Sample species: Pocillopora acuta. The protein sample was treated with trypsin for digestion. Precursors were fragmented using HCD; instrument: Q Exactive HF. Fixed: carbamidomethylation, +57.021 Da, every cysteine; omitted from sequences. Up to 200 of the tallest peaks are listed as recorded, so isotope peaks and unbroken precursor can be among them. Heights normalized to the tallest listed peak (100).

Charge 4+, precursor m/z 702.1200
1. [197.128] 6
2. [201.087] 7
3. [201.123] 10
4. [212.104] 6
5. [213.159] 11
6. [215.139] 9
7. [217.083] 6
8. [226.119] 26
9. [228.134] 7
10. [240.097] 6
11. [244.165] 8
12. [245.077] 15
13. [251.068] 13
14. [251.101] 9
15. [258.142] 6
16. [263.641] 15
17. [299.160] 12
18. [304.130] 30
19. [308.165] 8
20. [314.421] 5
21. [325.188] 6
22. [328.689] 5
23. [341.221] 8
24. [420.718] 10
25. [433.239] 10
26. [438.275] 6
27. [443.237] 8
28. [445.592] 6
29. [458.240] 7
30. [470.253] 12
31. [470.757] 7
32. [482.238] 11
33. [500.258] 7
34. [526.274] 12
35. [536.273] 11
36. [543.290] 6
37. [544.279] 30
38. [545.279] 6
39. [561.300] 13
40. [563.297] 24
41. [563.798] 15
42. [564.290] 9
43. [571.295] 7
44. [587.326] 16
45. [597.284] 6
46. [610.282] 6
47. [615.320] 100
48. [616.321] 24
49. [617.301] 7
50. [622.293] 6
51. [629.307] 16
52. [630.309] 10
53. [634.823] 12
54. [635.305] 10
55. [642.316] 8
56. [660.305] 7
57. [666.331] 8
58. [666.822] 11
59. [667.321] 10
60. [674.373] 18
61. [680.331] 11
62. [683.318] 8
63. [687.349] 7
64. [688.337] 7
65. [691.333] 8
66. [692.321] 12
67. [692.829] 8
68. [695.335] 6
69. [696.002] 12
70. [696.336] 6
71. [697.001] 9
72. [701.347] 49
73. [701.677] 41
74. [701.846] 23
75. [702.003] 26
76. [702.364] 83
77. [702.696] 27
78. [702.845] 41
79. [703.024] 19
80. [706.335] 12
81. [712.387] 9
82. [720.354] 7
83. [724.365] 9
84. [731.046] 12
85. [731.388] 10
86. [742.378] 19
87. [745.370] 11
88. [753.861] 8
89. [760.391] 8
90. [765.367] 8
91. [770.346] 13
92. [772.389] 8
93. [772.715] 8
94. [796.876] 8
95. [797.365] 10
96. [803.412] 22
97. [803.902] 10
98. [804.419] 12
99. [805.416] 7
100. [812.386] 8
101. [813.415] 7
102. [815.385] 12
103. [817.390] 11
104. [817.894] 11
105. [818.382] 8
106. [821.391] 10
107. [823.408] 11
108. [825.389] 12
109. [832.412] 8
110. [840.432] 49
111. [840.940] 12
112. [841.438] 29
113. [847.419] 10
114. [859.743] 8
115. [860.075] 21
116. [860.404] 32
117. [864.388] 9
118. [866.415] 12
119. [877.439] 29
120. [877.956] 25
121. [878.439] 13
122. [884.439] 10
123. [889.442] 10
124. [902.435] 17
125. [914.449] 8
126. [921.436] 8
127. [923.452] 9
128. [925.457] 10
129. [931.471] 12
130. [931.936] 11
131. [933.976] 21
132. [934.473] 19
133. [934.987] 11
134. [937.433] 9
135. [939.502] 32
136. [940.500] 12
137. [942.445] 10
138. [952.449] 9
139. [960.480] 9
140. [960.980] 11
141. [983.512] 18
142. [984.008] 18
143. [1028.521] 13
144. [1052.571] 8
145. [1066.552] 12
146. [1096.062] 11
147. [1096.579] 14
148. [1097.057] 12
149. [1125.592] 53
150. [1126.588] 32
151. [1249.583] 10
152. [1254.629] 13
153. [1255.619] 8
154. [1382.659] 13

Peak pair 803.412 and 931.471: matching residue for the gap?
A gap of 128.059 fits glutamine (Q), residue mass 128.059.

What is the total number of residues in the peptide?
It has 26 residues.

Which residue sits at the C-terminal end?
That is lysine (K).

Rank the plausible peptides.
RASQTAPQVIFSHKEPPQELQGTGAK
Assignment confidence: firm
Runners-up: none

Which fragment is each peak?
ion	m/z
y2-NH3	201.123
VI internal	213.159
PQ internal	226.119
QV internal	228.134
y3-NH3	258.142
b5-H2O++	263.641
b6-H2O++	299.160
b6++	308.165
PQV internal	325.188
y7-H2O++	328.689
b8++	420.718
y5	433.239
b4	443.237
b9++	470.253
b9++ iso1	470.757
FSHK internal	500.258
b5-H2O	526.274
y15+++	536.273
y6-H2O	543.290
b5	544.279
b5 iso1	545.279
y6	561.300
y11++	563.297
y11++ iso1	563.798
a6	587.326
b6	615.320
b6 iso1	616.321
y7	674.373
b7-NH3	695.335
b7	712.387
y20+++	731.046
y14++	760.391
y8	803.412
y15++	803.902
y8 iso1	804.419
y8 iso2	805.416
b8-NH3	823.408
b15-NH3++	832.412
b8	840.432
b8 iso1	841.438
y16++	877.439
y9-NH3	914.449
y17-NH3++	925.457
y9	931.471
y17++	933.976
y17++ iso1	934.473
b9	939.502
b9 iso1	940.500
y18++	983.512
y18++ iso1	984.008
y10	1028.521
b10	1052.571
b19++	1066.552
y20++	1096.062
y11	1125.592
y11 iso1	1126.588
y12	1254.629

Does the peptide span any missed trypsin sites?
Total missed: 2 (after R1 and K14).

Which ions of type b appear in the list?
b4, b5, b6, b7, b8, b9, b10 and b19.

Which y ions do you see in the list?
y5, y6, y7, y8, y9, y10, y11, y12, y14, y15, y16, y17, y18 and y20.

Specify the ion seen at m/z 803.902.
It is y15++ at m/z 803.902: the last 15 residues (SHKEPPQELQGTGAK), charge 2+.